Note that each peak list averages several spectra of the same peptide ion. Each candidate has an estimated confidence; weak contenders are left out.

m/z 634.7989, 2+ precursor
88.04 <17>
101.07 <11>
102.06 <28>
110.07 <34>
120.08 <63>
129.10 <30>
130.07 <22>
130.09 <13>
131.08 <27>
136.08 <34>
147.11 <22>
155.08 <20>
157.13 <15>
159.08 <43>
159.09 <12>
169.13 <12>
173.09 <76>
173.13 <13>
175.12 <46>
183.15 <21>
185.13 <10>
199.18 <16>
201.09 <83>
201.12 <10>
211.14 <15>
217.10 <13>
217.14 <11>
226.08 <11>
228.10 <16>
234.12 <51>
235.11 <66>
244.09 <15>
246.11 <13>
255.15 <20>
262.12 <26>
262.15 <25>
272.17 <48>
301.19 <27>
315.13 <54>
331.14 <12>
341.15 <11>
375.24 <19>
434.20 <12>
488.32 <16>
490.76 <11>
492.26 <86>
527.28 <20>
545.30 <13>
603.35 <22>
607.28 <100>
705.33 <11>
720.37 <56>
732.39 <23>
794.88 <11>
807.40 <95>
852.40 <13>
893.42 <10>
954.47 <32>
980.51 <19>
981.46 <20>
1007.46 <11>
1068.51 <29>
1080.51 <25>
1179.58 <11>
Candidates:
1. AENFSLN[Deamidated]GYPR	near certain
Modifications: deamidation on N7
Explained intensity: 59%
Bond coverage: 8 of 10
From protein: Phosphoethanolamine transferase EptA (eptA, P30845)
Location: 248-258
Order not fixed by the main ion series: A1-E2, G8-Y9
Explained peaks: 102.06 (imm(E)); 120.08 (imm(F)); 136.08 (imm(Y)); 173.09 (a2); 173.13 (int. SL-28); 175.12 (y1); 201.09 (b2); 201.12 (int. SL); 217.10 (int. FS-18); 226.08 (int. EN-18); 234.12 (int. NF-28); 235.11 (int. FS); 244.09 (int. EN); 255.15 (y2-17); 262.12 (int. NF); 272.17 (y2); 315.13 (b3); 492.26 (y4); 607.28 (y5); 720.37 (y6); 807.40 (y7); 954.47 (y8); 1068.51 (y9)

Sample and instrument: The sample originates from Escherichia coli. These are HCD spectra.